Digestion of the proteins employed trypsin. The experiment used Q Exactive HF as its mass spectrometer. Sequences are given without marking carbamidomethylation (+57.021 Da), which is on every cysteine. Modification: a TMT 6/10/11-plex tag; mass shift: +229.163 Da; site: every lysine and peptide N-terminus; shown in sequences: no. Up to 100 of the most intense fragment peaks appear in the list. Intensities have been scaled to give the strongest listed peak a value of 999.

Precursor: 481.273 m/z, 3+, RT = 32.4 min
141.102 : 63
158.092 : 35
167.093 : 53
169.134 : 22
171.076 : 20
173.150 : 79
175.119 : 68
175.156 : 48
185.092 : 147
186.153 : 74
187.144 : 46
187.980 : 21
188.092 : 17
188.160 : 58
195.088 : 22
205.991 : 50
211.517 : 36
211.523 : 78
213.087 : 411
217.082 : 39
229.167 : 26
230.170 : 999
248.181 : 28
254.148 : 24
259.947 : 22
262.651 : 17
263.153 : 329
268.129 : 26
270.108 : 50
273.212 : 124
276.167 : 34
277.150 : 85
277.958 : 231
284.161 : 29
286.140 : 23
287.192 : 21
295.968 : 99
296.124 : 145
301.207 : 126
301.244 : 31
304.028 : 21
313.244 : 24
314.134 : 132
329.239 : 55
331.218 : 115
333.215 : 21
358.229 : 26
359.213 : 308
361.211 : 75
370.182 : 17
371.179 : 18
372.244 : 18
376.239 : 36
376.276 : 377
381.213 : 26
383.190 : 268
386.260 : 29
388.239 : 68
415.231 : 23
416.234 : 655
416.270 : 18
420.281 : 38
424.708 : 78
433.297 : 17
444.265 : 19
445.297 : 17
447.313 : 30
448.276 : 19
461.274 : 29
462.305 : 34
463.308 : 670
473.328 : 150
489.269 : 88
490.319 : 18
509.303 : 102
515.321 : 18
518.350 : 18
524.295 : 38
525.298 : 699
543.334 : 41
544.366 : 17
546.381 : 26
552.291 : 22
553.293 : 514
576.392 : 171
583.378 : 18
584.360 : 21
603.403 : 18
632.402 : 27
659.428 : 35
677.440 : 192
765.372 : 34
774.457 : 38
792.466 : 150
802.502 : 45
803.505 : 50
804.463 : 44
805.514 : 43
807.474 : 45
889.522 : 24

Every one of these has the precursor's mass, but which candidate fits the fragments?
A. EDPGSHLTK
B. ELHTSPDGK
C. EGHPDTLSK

C: EGHPDTLSK.

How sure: 99%
Ions assigned: whole tag 230.170, a3 525.298, y2 463.308, b2 416.234, b3 553.293, internal-PD 213.087, y1 376.276, b1 359.213, b5^2 383.190, y4 677.440, y3 576.392, y5 792.466, internal-PD-CO 185.092, internal-PDT-H2O 296.124, internal-PDT 314.134, a1 331.218, b3^2 277.150, b6-H2O^2 424.708, a2 388.239, internal-GH-CO 167.093, internal-DT 217.082, y5-H2O 774.457, y4-H2O 659.428, b5 765.372, y6 889.522, internal-GH 195.088, y2-H2O 445.297